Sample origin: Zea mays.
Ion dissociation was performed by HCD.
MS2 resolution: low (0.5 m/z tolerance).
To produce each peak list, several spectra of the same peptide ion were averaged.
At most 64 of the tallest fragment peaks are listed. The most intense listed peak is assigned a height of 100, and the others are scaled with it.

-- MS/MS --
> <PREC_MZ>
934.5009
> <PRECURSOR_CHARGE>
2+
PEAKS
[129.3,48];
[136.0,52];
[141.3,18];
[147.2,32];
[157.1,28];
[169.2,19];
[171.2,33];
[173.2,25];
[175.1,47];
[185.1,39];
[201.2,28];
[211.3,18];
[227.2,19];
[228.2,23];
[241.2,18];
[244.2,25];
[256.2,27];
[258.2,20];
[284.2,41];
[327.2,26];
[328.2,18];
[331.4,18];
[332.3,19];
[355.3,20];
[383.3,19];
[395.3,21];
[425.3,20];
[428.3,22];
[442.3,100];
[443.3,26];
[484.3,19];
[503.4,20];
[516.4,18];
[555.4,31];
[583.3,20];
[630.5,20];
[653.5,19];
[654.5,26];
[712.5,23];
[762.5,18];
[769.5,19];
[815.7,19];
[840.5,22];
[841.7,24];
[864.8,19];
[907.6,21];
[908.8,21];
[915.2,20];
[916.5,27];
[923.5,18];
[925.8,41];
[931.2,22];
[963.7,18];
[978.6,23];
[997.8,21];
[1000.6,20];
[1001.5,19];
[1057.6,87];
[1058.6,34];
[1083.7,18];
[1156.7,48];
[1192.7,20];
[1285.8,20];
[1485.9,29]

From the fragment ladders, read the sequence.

At charge 2+, a precursor m/z of 934.5009 gives a neutral mass of 1866.987 Da.

Series: y; read from: C-terminus; start: water plus a proton (19.018):
y1 175.1: +156.1 = R
y(n) 442.3: +267.2 = a gap that this step does not resolve
y(n) 555.4: +113.1 = L/I
y(n) 654.5: +99.1 = V
y(n) 769.5: +115.0 = D
y(n) 840.5: +71.0 = A
y(n) 1000.6: +160.1 = a mass that would fit C + G
y(n) 1057.6: +57.0 = G
y(n) 1156.7: +99.1 = V
y(n) 1285.8: +129.1 = E
y(n) 1485.9: +200.1 = a mass that would fit A + E, or C + P, or L/I + S, or T + V
Delta (MH+ - last y): 382.1 = a gap that this step does not resolve

b series, read from the N-terminus, beginning at a proton (1.007):
b2 185.1: +184.1 = a mass that would fit A + L/I, or P + S
b3 284.2: +99.1 = V
b4 383.3: +99.1 = V
b6 583.3: +200.0 = a mass that would fit A + E, or C + P, or L/I + S, or T + V
b7 712.5: +129.2 = E

What the steps support is [184.1]VV[200.0]EVG[160.1]ADVL[267.2]R; they leave the rest open. L = Leu or Ile.

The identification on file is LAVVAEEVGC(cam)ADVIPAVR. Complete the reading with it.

Gap 184.1 -> LA (184.121)
Gap 200.0 -> AE (200.080)
Gap 160.1 -> C(cam) (160.031)
Gap 267.2 -> PAV (267.158)
Total: 1866.987 Da calculated, 1866.987 Da from the precursor.

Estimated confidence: 99%
Peak annotations:
- a2 or y1-H2O, 157.1
- y1, 175.1
- b2, 185.1
- a3 or y2-H2O, 256.2
- b3, 284.2
- y3-H2O, 327.2
- a4, 355.3
- b4, 383.3
- y4-NH3, 425.3
- y4, 442.3
- y4 isotope, 443.3
- y5, 555.4
- b6, 583.3
- y6, 654.5
- b7, 712.5
- y7, 769.5
- y8, 840.5
- precursor-H2O^2+, 925.8
- y9, 1000.6
- y10, 1057.6
- y10 isotope, 1058.6
- y11, 1156.7
- y12, 1285.8
- y14, 1485.9